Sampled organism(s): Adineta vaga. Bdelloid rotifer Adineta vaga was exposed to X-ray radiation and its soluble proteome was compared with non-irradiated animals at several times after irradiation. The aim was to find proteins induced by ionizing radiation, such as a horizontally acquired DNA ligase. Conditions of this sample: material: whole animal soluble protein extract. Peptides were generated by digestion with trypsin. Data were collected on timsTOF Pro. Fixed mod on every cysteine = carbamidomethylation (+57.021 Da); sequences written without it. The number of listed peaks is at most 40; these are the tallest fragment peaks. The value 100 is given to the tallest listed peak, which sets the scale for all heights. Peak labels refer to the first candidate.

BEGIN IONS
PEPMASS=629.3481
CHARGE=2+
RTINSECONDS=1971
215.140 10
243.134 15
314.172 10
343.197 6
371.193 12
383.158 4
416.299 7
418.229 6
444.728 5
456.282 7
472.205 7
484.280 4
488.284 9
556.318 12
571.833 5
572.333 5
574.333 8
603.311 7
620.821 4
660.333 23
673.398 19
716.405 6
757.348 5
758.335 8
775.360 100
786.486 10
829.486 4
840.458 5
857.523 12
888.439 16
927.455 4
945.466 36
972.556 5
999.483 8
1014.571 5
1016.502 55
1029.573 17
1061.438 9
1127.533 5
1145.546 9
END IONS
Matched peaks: 673.398 is y6+ | 1029.573 is y10+ | 556.318 is y5-H2O+ | 857.523 is y8+ | 786.486 is y7+ | 574.333 is y5+ | 472.205 is b5+ | 418.229 is y4+ | 572.333 is y11++ iso1 | 972.556 is y9+ | 840.458 is b8+ | 571.833 is y11++ | 383.158 is b4-H2O+
Suggested sequence: DLGDAIVRPSSK
Assignment confidence: firm, 99%
Other possibilities: none
Molecular formula: C53H92N16O19
Theoretical neutral mass: 1256.6725 Da
Precursor error: +7.3 ppm
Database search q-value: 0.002
Measured neutral mass: 1256.682 Da
Further peaks fit a co-eluting peptide: FPGQLNADLRK [z=2] - 416.299 is y3+ | 716.405 is y6+ | 829.486 is y7+ | 1014.571 is y9+